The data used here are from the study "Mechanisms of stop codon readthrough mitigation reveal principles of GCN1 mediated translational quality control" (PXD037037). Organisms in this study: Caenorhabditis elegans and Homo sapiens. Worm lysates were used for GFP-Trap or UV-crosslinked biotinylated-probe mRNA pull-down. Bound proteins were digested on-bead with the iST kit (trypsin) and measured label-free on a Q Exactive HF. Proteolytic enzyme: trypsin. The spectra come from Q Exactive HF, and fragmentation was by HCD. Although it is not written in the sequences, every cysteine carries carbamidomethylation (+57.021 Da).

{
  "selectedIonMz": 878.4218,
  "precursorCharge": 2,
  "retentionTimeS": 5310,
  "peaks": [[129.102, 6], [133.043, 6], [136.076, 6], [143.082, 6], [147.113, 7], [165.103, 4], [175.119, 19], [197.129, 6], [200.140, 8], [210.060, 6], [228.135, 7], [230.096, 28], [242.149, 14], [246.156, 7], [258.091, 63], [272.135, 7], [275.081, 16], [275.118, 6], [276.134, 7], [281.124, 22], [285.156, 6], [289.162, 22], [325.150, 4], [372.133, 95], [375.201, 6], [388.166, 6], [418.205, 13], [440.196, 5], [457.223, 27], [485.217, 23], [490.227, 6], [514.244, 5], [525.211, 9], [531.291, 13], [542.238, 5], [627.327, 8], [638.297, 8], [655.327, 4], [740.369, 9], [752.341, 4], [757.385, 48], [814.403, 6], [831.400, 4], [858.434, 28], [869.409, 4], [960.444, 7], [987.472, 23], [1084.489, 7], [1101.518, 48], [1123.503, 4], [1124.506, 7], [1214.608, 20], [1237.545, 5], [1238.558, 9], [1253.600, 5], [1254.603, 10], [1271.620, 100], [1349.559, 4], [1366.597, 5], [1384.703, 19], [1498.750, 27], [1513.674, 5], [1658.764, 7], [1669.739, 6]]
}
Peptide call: PCNIGLNETPEIENR
P(correct): 0.99
Could also be: none
Modifications: only the fixed ones
Formula: C72H118N22O27S
Intensity explained: 80%
Cleavages seen: 13 of 14
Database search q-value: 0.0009
Species: Caenorhabditis elegans
Measured neutral mass: 1754.829 Da
Specificity: one end was not made by the enzyme
Order taken from the database: P10-E11
Fragment assignments:
| m/z | ion |
|---|---|
| 133.04 | imm C(cam) |
| 175.12 | y1 |
| 200.14 | internal NI-CO |
| 228.14 | internal NI |
| 230.10 | a2 |
| 258.09 | b2 |
| 272.14 | y2-NH3 |
| 275.08 | internal CN |
| 285.16 | internal NIG |
| 289.16 | y2 |
| 372.13 | b3 |
| 388.17 | internal CNI |
| 418.21 | y3 |
| 457.22 | a4 |
| 485.22 | b4 |
| 514.24 | a5 |
| 525.21 | b5-NH3 |
| 531.29 | y4 |
| 542.24 | b5 |
| 627.33 | a6 |
| 638.30 | b6-NH3 |
| 655.33 | b6 |
| 752.34 | b7-NH3 |
| 757.39 | y6 |
| 858.43 | y7 |
| 869.41 | p-H2O^2+ |
| 987.47 | y8 |
| 1084.49 | y9-NH3 |
| 1101.52 | y9 |
| 1214.61 | y10 |
| 1253.60 | y11-H2O |
| 1254.60 | y11-NH3 |
| 1271.62 | y11 |
| 1384.70 | y12 |
| 1498.75 | y13 |
| 1658.76 | y14 |